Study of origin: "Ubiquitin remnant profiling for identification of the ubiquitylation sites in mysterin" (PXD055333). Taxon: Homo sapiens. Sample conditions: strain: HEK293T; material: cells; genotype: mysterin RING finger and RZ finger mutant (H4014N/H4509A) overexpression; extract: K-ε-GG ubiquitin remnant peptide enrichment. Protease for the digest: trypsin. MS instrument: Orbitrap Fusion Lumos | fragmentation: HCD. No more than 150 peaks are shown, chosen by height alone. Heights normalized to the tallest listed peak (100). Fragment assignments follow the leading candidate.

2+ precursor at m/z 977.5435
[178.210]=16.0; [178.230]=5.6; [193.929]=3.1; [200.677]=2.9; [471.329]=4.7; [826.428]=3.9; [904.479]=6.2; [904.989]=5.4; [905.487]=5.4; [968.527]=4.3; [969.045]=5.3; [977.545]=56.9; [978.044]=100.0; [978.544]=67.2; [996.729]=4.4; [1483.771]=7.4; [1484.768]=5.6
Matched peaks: 471.329: y4; 968.527: b8; 1483.771: b12; 904.479: b15 2+ +PVK; 969.045: prec-NH3 2+; 977.545: prec 2+; 904.989: b15 2+ M+1; 905.487: b15 2+ M+2; 978.044: prec 2+ M+1; 978.544: prec 2+ M+2; 1484.768: b12 M+1
What it could be: {"RGFVFITFKEEEPVKK": "about even, 60%", "something unlisted": "about even, 40%"}
Neutral mass: 1953.072 Da